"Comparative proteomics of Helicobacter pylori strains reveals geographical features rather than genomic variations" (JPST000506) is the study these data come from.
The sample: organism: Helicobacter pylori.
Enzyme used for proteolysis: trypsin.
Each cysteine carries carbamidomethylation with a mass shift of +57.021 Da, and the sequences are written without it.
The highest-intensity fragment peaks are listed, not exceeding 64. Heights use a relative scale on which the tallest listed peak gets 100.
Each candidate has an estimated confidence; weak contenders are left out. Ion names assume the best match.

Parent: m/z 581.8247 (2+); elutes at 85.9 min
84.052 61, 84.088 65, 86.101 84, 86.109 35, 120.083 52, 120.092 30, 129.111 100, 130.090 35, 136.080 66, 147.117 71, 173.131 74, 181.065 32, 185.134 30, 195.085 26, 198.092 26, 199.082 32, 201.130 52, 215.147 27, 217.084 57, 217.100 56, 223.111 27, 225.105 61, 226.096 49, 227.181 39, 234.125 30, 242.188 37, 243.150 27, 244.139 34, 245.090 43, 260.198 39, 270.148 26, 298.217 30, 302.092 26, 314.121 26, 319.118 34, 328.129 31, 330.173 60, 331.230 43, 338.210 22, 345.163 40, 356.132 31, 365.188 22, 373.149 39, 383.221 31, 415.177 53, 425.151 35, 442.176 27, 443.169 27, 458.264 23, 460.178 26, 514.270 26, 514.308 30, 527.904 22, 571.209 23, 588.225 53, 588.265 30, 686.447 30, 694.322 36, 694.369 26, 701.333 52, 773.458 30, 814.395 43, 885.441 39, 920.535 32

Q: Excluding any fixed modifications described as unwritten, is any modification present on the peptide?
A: Modifications to report: none.

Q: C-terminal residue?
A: Lysine, i.e. K.

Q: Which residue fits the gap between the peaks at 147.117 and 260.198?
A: A difference of 113.081 is observed; it matches leucine or isoleucine (L/I), residue mass 113.084.

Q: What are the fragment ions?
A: {"y1 +K": 147.117, "y2 +L": 260.198, "y3 +A": 331.230, "y6 +EII": 686.447, "y7 +S": 773.458, "y8 +F": 920.535, "y1-NH3": 130.090, "y2-H2O": 242.188, "b2-H2O": 225.105, "b3-NH3": 373.149, "b4-NH3": 460.178, "b5-H2O": 588.225, "b6-H2O": 701.333, "b7-H2O": 814.395, "b8-H2O": 885.441, "immonium F": 120.083}

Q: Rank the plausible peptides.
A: QNFSEIIALK (confidence 99%)

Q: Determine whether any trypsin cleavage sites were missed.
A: None.

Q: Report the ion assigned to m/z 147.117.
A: Ion y1 is the peak at m/z 147.117: the last residue (K), charge 1+.

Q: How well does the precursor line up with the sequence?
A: The m/z calculates to 581.8270, so the error is -3.9 ppm.